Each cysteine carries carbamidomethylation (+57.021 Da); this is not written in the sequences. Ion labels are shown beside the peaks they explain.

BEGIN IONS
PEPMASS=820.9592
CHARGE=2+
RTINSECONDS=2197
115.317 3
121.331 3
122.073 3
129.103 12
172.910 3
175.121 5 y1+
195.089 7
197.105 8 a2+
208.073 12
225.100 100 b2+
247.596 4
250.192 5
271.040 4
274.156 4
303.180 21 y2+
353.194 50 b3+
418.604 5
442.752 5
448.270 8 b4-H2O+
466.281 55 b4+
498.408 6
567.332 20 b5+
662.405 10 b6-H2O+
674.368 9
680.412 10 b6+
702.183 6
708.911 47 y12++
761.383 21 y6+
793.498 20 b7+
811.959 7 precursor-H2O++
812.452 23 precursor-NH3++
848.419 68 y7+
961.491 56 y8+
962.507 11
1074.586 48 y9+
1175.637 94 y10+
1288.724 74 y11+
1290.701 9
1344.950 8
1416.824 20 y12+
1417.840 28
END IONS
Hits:
1) SHKLTLLSSELEQR, probability 99%
PTMs: none | Molecular formula: C70H121N21O24 | Bonds covered: 9 of 13 | Source protein: Coiled-coil domain-containing protein 92 (CCDC92, Q53HC0) | Species: Homo sapiens | Observed mass: 1639.904 Da | Residues the ladder does not order: S1-H2, S9-E12

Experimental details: Biological source: Homo sapiens. The protease used was trypsin. Fragmentation mode: HCD.